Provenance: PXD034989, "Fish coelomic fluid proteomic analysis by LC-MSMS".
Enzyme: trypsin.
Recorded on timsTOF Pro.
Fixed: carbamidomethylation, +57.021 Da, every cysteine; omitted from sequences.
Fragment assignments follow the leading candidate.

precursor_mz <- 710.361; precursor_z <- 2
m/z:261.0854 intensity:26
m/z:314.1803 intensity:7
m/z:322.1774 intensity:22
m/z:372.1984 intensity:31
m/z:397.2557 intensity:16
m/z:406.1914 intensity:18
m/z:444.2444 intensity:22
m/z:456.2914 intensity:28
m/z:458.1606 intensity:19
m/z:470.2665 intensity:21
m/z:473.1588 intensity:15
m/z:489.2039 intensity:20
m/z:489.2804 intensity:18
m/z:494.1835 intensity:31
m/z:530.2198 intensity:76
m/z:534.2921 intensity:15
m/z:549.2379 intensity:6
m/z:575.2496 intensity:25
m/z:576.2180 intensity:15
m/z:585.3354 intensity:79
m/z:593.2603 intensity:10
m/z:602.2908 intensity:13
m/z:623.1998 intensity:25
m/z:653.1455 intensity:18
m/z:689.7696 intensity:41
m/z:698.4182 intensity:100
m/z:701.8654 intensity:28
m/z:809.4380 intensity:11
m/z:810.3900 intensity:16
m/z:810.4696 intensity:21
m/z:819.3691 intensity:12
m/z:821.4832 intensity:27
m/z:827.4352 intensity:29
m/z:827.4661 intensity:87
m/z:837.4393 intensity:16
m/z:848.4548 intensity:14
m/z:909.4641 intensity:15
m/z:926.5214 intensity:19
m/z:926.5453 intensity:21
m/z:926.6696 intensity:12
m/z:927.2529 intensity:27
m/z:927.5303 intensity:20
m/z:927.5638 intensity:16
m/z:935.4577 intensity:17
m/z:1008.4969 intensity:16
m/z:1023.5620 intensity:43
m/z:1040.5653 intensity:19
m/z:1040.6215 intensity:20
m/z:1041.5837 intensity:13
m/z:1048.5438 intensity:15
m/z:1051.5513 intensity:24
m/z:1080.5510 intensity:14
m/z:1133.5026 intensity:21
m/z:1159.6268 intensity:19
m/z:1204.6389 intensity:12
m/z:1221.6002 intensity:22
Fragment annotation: 456.2914 y4 | 585.3354 y5 | 698.4182 y6 | 827.4661 y7 | 926.5214 y8 | 1040.5653 y9 | 494.1835 b4 | 593.2603 b5 | 809.4380 y7-H2O | 1023.5620 y9-NH3 | 575.2496 b5-H2O
Assignment: ESYNVEIELPAR
Match confidence: 99%
Could also be: nothing close
Modified residues: none
Theoretical neutral mass: 1418.7042 Da
Intensity explained: 33%
Bonds covered: 6 of 11
Observed mass: 1418.707 Da
Order not shown by the fragments: E1-Y3, L9-R12